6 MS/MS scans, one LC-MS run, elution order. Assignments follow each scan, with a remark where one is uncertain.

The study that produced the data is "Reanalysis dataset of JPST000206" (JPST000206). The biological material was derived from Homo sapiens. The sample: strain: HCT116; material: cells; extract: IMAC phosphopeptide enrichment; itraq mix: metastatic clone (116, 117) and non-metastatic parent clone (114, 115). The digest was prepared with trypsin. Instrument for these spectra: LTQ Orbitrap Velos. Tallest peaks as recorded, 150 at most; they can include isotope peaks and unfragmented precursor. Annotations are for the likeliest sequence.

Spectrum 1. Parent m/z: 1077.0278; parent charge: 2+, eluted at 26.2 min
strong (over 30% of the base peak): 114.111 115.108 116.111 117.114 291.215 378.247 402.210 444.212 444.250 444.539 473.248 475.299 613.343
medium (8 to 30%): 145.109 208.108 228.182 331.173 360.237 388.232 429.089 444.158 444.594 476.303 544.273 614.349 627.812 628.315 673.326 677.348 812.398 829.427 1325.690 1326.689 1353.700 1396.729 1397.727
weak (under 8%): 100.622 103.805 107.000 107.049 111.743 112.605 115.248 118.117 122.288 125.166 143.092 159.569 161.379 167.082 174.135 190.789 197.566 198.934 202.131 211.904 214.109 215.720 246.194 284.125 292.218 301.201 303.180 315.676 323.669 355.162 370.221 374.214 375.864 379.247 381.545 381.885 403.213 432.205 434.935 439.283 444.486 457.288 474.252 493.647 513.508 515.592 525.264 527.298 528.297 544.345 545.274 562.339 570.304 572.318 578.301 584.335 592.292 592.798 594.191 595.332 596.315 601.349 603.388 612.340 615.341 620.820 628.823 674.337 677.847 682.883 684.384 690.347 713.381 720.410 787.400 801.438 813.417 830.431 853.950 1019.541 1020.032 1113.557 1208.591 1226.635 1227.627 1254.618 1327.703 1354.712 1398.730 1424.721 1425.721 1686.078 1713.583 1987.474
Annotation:
291.22  y1 +K[iTRAQ4plex]
378.25  y2 +S
475.30  y3 +P
202.13  b1 +[iTRAQ4plex]-G
331.17  b2 +E
402.21  b3 +A
473.25  b4 +A
673.33  b6 +AE
829.43  b7 +R
592.29  b11++
1254.62  b12 +A
627.81  b12++
677.35  b13++ +V
1424.72  b14 +A
360.24  y2-H2O
457.29  y3-H2O
812.40  b7-NH3
174.14  a1
303.18  a2
374.21  a3
801.44  a7
1226.64  a12
1396.73  a14
284.13  int. PGE
355.16  int. PGEA
525.26  int. PGEAAV
145.11  cleaved tag
114.11  tag reporter
115.11  tag reporter
116.11  tag reporter
117.11  tag reporter
118.12  tag reporter 13C
292.22  y1 13C
379.25  y2 13C
403.21  b3 13C
474.25  b4 13C
476.30  y3 13C
592.80  b11++ 13C
628.32  b12++ 13C
628.82  b12++ 13C2
674.34  b6 13C
677.85  b13++ 13C
830.43  b7 13C
1227.63  a12 13C
1397.73  a14 13C
1398.73  a14 13C2
1425.72  b14 13C
Hits:
1. [iTRAQ4plex]-GEAAAERPGEAAVASS[Phospho]PSK[iTRAQ4plex] | 55%
2. [iTRAQ4plex]-GEAAAERPGEAAVAS[Phospho]SPSK[iTRAQ4plex] | 45%
These differ only in where the modification sits.

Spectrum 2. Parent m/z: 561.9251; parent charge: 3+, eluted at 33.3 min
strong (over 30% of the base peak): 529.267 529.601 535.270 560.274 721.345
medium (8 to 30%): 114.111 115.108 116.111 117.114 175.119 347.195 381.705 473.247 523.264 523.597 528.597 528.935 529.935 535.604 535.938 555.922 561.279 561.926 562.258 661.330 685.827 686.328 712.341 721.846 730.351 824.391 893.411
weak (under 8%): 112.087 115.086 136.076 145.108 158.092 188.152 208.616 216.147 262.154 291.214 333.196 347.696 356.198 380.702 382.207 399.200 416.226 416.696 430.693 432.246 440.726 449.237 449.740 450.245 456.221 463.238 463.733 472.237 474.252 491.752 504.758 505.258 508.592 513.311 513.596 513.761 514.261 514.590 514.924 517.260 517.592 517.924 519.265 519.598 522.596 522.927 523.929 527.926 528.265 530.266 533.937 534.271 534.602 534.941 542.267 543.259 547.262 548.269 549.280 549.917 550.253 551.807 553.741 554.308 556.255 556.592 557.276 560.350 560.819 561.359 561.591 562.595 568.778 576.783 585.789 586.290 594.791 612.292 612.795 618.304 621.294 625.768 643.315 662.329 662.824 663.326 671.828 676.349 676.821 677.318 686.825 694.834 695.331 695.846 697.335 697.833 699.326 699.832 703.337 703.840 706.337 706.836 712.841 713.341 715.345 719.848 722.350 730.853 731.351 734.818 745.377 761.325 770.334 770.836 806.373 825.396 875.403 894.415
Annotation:
175.12  y1 +R
262.15  y2 +S
416.23  y4 +PG
208.62  y4++
473.25  y5 +G
560.27  y6 +S
661.33  y7 +T
824.39  y8 +Y
734.82  y13++
216.15  b1 +[iTRAQ4plex]-A
347.20  b5++
430.69  b6++ +S[Phospho]
158.09  y1-NH3
399.20  y4-NH3
456.22  y5-NH3
542.27  y6-H2O
643.32  y7-H2O
806.37  y8-H2O
893.41  y9-H3PO4
568.78  y11-H3PO4++
612.29  y12-H3PO4++
685.83  y13-H3PO4++
519.27  b4-H2O
676.35  b5-NH3
381.71  b6-H3PO4++
463.24  b7-H3PO4++
513.76  b8-H3PO4++
553.74  b8-H2O++
557.28  b9-H3PO4++
585.79  b10-H3PO4++
625.77  b10-H2O++
662.82  b12-H3PO4++
706.34  b13-H3PO4++
188.15  a1
529.27  prec-H3PO4+++
555.92  prec-H2O+++
561.93  prec+++
112.09  R-NH3 immonium
136.08  Y immonium
145.11  cleaved tag
114.11  tag reporter
115.11  tag reporter
116.11  tag reporter
117.11  tag reporter
347.70  b5++ 13C
382.21  b6-H3PO4++ 13C
463.73  b7-H3PO4++ 13C
474.25  y5 13C
514.26  b8-H3PO4++ 13C
529.60  prec-H3PO4+++ 13C
529.94  prec-H3PO4+++ 13C2
530.27  prec-H3PO4+++ 13C3
556.26  prec-H2O+++ 13C
556.59  prec-H2O+++ 13C2
561.28  y6 13C
562.26  prec+++ 13C
562.60  prec+++ 13C2
586.29  b10-H3PO4++ 13C
612.80  y12-H3PO4++ 13C
662.33  y7 13C
663.33  b12-H3PO4++ 13C
686.33  y13-H3PO4++ 13C
686.83  y13-H3PO4++ 13C2
706.84  b13-H3PO4++ 13C
825.40  y8 13C
894.42  y9-H3PO4 13C
Hits:
1. [iTRAQ4plex]-AFSSRS[Phospho]YTSGPGSR | 98%
Modifications: an iTRAQ 4-plex tag on the N-terminus and phosphorylation on S6
Calculated monoisotopic mass: 1682.7535 Da
Explained intensity: 58%

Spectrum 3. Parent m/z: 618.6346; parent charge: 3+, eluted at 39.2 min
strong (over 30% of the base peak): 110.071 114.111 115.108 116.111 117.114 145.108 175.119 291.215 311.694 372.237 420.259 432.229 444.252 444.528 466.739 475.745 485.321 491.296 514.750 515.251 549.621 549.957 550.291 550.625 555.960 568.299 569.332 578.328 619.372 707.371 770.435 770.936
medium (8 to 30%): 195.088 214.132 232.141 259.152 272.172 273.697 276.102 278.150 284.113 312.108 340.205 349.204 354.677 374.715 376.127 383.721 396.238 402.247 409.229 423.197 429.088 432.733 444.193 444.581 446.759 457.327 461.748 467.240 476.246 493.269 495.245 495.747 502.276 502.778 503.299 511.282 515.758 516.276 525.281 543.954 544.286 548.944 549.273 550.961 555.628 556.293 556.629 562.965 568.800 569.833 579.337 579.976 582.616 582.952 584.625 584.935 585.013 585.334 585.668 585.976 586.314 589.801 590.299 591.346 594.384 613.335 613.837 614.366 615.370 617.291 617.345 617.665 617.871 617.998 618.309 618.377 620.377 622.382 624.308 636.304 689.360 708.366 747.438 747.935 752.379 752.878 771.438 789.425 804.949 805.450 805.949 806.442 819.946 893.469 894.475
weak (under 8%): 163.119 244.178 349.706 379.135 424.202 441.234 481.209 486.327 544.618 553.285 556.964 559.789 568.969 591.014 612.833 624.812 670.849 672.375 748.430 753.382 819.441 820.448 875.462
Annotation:
291.22  y1 +K[iTRAQ4plex]
420.26  y2 +E
491.30  y3 +A
578.33  y4 +S
707.37  y5 +E
806.44  y6 +V
893.47  y7 +S
259.15  b1 +[iTRAQ4plex]-N
372.24  b2 +I
485.32  b3 +I
622.38  b4 +H
311.69  b4++
340.21  b5++ +G
402.25  y2-H2O
689.36  y5-H2O
875.46  y7-H2O
495.75  y8-H2O++
636.30  y11-H3PO4++
374.72  b6-H3PO4++
432.23  b7-H3PO4++
475.75  b8-H3PO4++
525.28  b9-H3PO4++
589.80  b10-H3PO4++
457.33  a3
594.38  a4
585.98  prec-H3PO4+++
195.09  int. HG
110.07  H immonium
145.11  cleaved tag
114.11  tag reporter
115.11  tag reporter
116.11  tag reporter
117.11  tag reporter
432.73  b7-H3PO4++ 13C
476.25  b8-H3PO4++ 13C
486.33  b3 13C
579.34  y4 13C
586.31  prec-H3PO4+++ 13C
590.30  b10-H3PO4++ 13C
708.37  y5 13C
894.48  y7 13C
Hits:
1. [iTRAQ4plex]-NIIHGS[Phospho]DSVESAEK[iTRAQ4plex] | 70%
2. [iTRAQ4plex]-NIIHGSDS[Phospho]VESAEK[iTRAQ4plex] | 30%
These differ only in where the modification sits.

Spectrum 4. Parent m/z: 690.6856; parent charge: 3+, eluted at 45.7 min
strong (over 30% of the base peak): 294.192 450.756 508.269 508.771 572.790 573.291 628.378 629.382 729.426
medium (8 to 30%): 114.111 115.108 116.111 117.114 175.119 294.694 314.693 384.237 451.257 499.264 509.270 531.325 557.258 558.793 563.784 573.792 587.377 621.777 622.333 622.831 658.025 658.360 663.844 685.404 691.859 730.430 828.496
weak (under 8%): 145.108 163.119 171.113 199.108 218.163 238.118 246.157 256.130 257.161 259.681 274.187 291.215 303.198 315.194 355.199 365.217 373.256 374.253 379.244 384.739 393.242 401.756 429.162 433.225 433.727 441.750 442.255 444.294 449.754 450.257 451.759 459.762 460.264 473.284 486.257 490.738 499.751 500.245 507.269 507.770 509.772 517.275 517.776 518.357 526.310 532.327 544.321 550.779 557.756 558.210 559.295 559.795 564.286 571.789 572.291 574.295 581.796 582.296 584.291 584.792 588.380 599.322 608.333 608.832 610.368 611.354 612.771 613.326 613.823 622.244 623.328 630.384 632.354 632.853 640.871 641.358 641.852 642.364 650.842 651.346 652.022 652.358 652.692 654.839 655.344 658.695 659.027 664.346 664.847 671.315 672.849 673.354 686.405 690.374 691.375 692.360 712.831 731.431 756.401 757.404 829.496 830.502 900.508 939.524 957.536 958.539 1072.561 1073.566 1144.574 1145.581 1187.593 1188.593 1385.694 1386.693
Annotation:
175.12  y1 +R
274.19  y2 +V
373.26  y3 +V
444.29  y4 +A
531.33  y5 +S
628.38  y6 +P
314.69  y6++
729.43  y7 +T
365.22  y7++
828.50  y8 +V
957.54  y9 +E
1072.56  y10 +D
1187.59  y11 +D
1385.69  y13 +PT
246.16  b1 +[iTRAQ4plex]-T
518.36  b2 +K[iTRAQ4plex]
259.68  b2++
557.26  b7++
621.78  b8++ +E
671.32  b9++ +V
257.16  y2-NH3
610.37  y6-H2O
611.35  y6-NH3
939.52  y9-H2O
587.38  b3-H3PO4
294.19  b3-H3PO4++
393.24  b5-H3PO4++
433.23  b5-H2O++
900.51  b6-H3PO4
450.76  b6-H3PO4++
490.74  b6-H2O++
508.27  b7-H3PO4++
1144.57  b8-H3PO4
572.79  b8-H3PO4++
612.77  b8-H2O++
672.85  b10-H3PO4++
712.83  b10-H2O++
218.16  a1
658.03  prec-H3PO4+++
171.11  int. AV
199.11  int. PT
238.12  int. PSA-H2O
256.13  int. PSA
355.20  int. PSAV
429.16  int. PTDD
558.21  int. PTDDE
145.11  cleaved tag
114.11  tag reporter
115.11  tag reporter
116.11  tag reporter
117.11  tag reporter
294.69  b3-H3PO4++ 13C
315.19  y6++ 13C
433.73  b5-H2O++ 13C
451.26  b6-H3PO4++ 13C
451.76  b6-H3PO4++ 13C2
508.77  b7-H3PO4++ 13C
509.27  b7-H3PO4++ 13C2
509.77  b7-H3PO4++ 13C3
532.33  y5 13C
557.76  b7++ 13C
573.29  b8-H3PO4++ 13C
573.79  b8-H3PO4++ 13C2
574.30  b8-H3PO4++ 13C3
588.38  b3-H3PO4 13C
629.38  y6 13C
630.38  y6 13C2
658.36  prec-H3PO4+++ 13C
658.70  prec-H3PO4+++ 13C2
659.03  prec-H3PO4+++ 13C3
673.35  b10-H3PO4++ 13C
730.43  y7 13C
731.43  y7 13C2
829.50  y8 13C
830.50  y8 13C2
958.54  y9 13C
1073.57  y10 13C
1145.58  b8-H3PO4 13C
1188.59  y11 13C
1386.69  y13 13C
Hits:
1. [iTRAQ4plex]-TK[iTRAQ4plex]S[Phospho]PTDDEVTPSAVVR | 98%
Modifications: an iTRAQ 4-plex tag on the N-terminus, an iTRAQ 4-plex tag on K2 and phosphorylation on S3
Calculated monoisotopic mass: 2069.0286 Da
Explained intensity: 74%

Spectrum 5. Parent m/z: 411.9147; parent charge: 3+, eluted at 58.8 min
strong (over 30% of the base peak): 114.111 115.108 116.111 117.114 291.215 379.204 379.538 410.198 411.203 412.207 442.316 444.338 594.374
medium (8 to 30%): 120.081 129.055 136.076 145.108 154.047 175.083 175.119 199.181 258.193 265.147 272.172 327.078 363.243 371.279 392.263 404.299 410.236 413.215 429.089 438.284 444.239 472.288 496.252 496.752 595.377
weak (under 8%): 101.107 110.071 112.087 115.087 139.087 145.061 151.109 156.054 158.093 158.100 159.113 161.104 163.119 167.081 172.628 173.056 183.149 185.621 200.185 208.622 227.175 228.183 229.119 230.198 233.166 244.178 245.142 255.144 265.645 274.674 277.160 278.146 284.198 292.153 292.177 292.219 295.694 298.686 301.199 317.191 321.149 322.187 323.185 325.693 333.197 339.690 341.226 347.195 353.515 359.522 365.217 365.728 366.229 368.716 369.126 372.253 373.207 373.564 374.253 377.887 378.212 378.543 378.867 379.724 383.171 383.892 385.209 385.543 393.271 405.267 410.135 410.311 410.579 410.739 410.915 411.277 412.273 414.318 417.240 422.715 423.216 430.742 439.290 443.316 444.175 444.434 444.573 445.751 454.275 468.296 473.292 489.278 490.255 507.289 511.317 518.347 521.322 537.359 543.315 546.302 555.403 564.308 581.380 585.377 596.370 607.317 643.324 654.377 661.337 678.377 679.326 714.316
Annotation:
291.22  y1 +K[iTRAQ4plex]
392.26  y2 +T
507.29  y3 +D
564.31  y4 +G
258.19  b1 +[iTRAQ4plex]-I
371.28  b2 +I
442.32  b3 +A
555.40  b4 +L
374.25  y2-H2O
489.28  y3-H2O
245.14  y3-H2O++
546.30  y4-H2O
661.34  y5-H2O
230.20  a1
414.32  a3
145.11  cleaved tag
114.11  tag reporter
115.11  tag reporter
116.11  tag reporter
117.11  tag reporter
292.22  y1 13C
393.27  y2 13C
443.32  b3 13C
Hits:
1. [iTRAQ4plex]-IIALDGDTK[iTRAQ4plex] | 95%
Modifications: an iTRAQ 4-plex tag on the N-terminus and an iTRAQ 4-plex tag on K9
Calculated monoisotopic mass: 1232.7220 Da
Explained intensity: 26%

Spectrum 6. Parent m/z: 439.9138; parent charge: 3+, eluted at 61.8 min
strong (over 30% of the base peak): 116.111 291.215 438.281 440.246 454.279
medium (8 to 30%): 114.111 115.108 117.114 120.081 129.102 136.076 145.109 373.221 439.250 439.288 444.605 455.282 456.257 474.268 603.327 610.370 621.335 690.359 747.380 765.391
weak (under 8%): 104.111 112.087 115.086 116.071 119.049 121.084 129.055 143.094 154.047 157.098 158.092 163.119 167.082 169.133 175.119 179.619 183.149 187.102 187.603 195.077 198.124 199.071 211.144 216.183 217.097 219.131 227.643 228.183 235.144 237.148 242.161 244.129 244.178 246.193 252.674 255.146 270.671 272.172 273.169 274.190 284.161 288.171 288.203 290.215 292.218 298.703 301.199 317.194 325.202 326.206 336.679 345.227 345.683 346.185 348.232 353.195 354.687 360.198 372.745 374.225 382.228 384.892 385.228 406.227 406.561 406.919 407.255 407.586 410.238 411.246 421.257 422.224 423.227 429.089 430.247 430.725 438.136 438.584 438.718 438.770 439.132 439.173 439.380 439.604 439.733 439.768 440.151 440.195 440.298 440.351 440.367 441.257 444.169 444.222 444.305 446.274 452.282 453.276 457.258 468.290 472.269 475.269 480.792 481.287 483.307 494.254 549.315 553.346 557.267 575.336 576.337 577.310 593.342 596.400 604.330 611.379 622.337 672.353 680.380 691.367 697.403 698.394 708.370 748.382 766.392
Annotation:
291.22  y1 +K[iTRAQ4plex]
454.28  y2 +Y
227.64  y2++
553.35  y3 +V
610.37  y4 +G
697.40  y5 +S
244.18  b1 +[iTRAQ4plex]-V
373.22  b2 +E
474.27  b3 +T
621.34  b4 +F
708.37  b5 +S
765.39  b6 +G
274.19  y1-NH3
219.13  y2-NH3++
593.34  y4-NH3
680.38  y5-NH3
456.26  b3-H2O
603.33  b4-H2O
690.36  b5-H2O
747.38  b6-H2O
216.18  a1
345.23  a2
446.27  a3
129.10  int. GV-CO
157.10  int. GV
244.13  int. SGV
120.08  F immonium
136.08  Y immonium
145.11  cleaved tag
114.11  tag reporter
115.11  tag reporter
116.11  tag reporter
117.11  tag reporter
121.08  F immonium 13C
292.22  y1 13C
374.23  b2 13C
455.28  y2 13C
457.26  b3-H2O 13C
475.27  b3 13C
604.33  b4-H2O 13C
611.38  y4 13C
622.34  b4 13C
691.37  b5-H2O 13C
748.38  b6-H2O 13C
766.39  b6 13C
Hits:
1. [iTRAQ4plex]-VETFSGVYK[iTRAQ4plex] | 95%
Modifications: an iTRAQ 4-plex tag on the N-terminus and an iTRAQ 4-plex tag on K9
Calculated monoisotopic mass: 1316.7220 Da
Explained intensity: 62%